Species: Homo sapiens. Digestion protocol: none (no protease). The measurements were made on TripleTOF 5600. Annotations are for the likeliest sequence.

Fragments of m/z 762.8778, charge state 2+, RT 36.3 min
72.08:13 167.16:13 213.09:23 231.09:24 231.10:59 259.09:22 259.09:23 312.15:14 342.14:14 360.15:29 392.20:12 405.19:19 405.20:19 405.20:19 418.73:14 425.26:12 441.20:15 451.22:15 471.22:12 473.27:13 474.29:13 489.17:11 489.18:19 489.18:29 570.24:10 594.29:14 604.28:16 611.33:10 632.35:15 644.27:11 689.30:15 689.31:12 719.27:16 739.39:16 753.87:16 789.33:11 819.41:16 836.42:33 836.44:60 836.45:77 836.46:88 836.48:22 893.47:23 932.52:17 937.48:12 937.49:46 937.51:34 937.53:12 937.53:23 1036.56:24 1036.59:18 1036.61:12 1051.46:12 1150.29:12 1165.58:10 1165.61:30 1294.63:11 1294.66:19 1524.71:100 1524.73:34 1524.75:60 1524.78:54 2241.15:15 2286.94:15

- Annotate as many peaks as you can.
  474.29 y3 +RLW, 611.33 y4 +H, 739.39 y5 +Q, 836.45 y6 +P, 418.73 y6++, 937.51 y7 +T, 1036.56 y8 +V, 1165.61 y9 +E, 1294.66 y10 +E, 231.10 b2 +TE, 489.18 b4 +EE, 689.30 b6 +VT, 1051.46 b9 +PQH, 604.28 b10++ +R, 213.09 b2-H2O, 342.14 b3-H2O, 570.24 b5-H2O, 753.87 parent-H2O++, 1524.75 parent, 72.08 imm(V)

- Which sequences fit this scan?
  {"TEEEVTPQHRLW": 0.99}

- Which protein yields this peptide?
  Serine/threonine-protein kinase 11-interacting protein (STK11IP, Q8N1F8), residues 922 to 933.

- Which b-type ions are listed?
  b2, b4, b6, b9 and b10.

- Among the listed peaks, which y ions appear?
  y3, y4, y5, y6, y7, y8, y9 and y10.

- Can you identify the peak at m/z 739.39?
  The peak at m/z 739.39 comes from y5, that is, the last 5 residues (QHRLW), charge 1+.